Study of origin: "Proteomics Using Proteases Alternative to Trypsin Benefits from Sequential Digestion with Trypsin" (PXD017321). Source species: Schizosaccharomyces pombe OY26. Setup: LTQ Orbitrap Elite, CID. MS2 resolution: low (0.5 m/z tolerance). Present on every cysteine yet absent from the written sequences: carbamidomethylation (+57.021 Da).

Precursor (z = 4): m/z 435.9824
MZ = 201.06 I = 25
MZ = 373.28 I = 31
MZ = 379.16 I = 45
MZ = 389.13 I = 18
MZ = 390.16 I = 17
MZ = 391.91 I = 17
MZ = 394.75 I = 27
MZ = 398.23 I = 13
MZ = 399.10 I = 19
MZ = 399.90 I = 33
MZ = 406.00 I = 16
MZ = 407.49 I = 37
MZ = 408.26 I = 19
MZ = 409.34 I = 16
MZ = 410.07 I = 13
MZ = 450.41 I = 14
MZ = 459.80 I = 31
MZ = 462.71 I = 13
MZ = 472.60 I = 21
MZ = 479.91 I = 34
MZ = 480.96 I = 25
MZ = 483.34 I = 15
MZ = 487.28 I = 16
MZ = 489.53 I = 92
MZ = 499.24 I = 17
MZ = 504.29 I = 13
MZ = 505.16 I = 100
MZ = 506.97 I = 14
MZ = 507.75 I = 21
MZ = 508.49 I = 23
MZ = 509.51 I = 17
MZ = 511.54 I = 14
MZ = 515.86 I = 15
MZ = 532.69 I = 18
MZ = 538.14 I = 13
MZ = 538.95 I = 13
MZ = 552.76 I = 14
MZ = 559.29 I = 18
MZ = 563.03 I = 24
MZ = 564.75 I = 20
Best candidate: DLHGGHYYALIKPEK
P(correct): 99%
Alternative assignments: none
Modified residues: none; Formula: C81H121N21O22; Theoretical neutral mass: 1739.8995 Da; Explained intensity: 34%; Protein: Ubiquitin carboxyl-terminal hydrolase 15 (ubp15, Q9UTT1); Organism: Schizosaccharomyces pombe; Neutral mass: 1739.900 Da
Peak labels:
y13+++ 505.16
b13+++ 489.53
y7++ 399.90
y3+ 373.28
a2+ 201.06
y9++ 563.03
b9++ 507.75